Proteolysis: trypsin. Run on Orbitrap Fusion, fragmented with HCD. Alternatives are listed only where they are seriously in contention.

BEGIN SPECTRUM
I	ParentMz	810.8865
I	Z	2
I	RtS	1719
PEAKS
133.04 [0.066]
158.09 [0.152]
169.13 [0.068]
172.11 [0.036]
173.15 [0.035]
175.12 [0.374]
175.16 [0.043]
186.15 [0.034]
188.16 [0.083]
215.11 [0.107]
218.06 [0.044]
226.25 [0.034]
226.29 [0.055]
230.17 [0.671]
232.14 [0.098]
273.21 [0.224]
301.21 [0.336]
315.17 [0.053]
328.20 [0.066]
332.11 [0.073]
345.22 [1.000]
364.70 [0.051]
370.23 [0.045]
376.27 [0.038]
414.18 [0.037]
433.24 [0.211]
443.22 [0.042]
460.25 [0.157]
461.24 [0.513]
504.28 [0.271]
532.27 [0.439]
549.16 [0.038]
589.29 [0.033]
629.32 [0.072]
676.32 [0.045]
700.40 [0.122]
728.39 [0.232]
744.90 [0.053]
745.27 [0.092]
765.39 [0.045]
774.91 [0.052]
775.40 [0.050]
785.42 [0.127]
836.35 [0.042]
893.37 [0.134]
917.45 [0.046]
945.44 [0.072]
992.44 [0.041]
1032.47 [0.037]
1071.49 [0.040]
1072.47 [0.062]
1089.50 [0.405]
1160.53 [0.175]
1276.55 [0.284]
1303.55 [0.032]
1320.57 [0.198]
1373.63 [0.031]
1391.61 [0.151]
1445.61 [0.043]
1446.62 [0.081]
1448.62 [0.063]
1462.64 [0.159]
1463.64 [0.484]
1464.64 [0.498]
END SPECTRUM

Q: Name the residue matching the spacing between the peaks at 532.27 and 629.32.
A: Peak-to-peak difference 97.05; matches proline (P), residue mass 97.05.

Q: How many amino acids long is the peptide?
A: Length: 13 residues.

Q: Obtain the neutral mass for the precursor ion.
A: (m/z − 1.00728) × 2 = 1619.758 Da.

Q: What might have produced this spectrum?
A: {"[TMT6plex]-AC[Carbamidomethyl]APVGC[Carbamidomethyl]SEDLGR": "99%"}

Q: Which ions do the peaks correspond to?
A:
ion	m/z
imm. C(cam)	133.04
y1-NH3+	158.09
y1+	175.12
y2-NH3+	215.11
int GC[Carbamidomethyl]	218.06
whole tag	230.17
y2+	232.14
a1+	273.21
b1+	301.21
y3-NH3+	328.20
int SED	332.11
y3+	345.22
int PVGC[Carbamidomethyl]	414.18
a2+	433.24
b2-H2O+	443.22
y4+	460.25
b2+	461.24
a3+	504.28
b3+	532.27
y5+	589.29
b4+	629.32
y6+	676.32
a5+	700.40
b5+	728.39
b6+	785.42
y7+	836.35
y8+	893.37
a7+	917.45
b7+	945.44
y9+	992.44
b8+	1032.47
y10-H2O+	1071.49
y10-NH3+	1072.47
y10+	1089.50
y11+	1160.53
b10+	1276.55
y12-NH3+	1303.55
y12+	1320.57

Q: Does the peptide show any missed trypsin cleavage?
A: No missed sites.